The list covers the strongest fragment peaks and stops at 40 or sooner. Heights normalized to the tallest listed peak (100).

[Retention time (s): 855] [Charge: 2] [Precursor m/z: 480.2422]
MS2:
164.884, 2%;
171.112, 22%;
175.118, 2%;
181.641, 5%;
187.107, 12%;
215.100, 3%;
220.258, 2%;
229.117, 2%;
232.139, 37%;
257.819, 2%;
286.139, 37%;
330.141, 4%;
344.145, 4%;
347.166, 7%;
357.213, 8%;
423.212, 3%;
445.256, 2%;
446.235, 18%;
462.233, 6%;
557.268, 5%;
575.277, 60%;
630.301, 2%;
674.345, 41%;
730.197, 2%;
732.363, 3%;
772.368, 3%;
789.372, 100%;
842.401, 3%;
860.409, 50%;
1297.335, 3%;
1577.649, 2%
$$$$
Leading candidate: VADVEVDGR (near certain, 99%)
Molecular formula: C39H66N12O16
Explained intensity: 86%
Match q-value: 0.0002
Organism: Saccharomyces cerevisiae
Measured neutral mass: 958.470 Da
Annotation:
171.112: b2
175.118: y1
229.117: internal VE
232.139: y2
286.139: b3
330.141: y3-NH3
344.145: internal DVE
347.166: y3
446.235: y4
557.268: y5-H2O
575.277: y5
674.345: y6
789.372: y7
842.401: y8-H2O
860.409: y8

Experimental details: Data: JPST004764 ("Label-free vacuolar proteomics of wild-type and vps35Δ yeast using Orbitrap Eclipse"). Organism of origin: Saccharomyces cerevisiae. The study asks which proteins, especially retromer cargoes, accumulate in the vacuole when the retromer subunit Vps35 is missing. Vacuoles were isolated from wild-type and vps35 deletion budding yeast grown to stationary phase and compared by label-free proteomics. The sample: strain: BY4741; material: isolated vacuoles; genotype: wild type; time: stationary phase. The protease here was trypsin. Spectra from Orbitrap Eclipse, fragmentation method HCD.